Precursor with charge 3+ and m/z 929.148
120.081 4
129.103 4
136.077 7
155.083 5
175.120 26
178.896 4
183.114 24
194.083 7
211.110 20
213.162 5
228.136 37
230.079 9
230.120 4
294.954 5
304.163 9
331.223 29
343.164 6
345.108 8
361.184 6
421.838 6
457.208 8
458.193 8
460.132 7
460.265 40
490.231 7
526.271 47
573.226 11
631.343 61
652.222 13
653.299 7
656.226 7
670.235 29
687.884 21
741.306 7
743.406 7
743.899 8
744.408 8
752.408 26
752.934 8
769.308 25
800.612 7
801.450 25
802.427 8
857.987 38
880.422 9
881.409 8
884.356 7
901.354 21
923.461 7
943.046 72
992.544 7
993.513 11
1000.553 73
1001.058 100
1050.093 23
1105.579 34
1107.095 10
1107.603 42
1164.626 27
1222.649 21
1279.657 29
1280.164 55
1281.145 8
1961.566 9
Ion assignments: 175.120 (y1); 331.223 (y2); 460.265 (y3); 526.271 (y8²⁺); 1164.626 (y9); 631.343 (y10²⁺); 687.884 (y11²⁺); 801.450 (y13²⁺); 857.987 (y14²⁺); 943.046 (y16²⁺); 1000.553 (y17²⁺); 1050.093 (y18²⁺); 1107.603 (y19²⁺); 1222.649 (y21²⁺); 1279.657 (y22²⁺); 228.136 (b2); 457.208 (b4); 901.354 (b8); 743.406 (y12-NH3²⁺); 211.110 (b2-NH3); 670.235 (b6-NH3); 769.308 (b7-NH3); 923.461 (precursor-NH3³⁺); 213.162 (int LV); 230.079 (int ND); 345.108 (int NDD); 460.132 (int NDDN[+0.9840]); 1001.058 (y17²⁺ iso1); 1280.164 (y22²⁺ iso1)
Proposed peptide: LNNDDN[+0.9840]VDGLLVQLPLPEHIDERR
Match confidence: tentative, 55%
Alternatives: LNN[+0.9840]DDNVDGLLVQLPLPEHIDERR [tentative, 45%]
Protein: Bifunctional methylenetetrahydrofolate dehydrogenase/cyclohydrolase, mitochondrial (MTHFD2, P13995) | Position in protein: 120-143 | Taxon: Homo sapiens | Observed mass: 2784.422 Da

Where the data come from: The biological material was derived from Homo sapiens. enzyme=trypsin. Precursor fragmentation: HCD.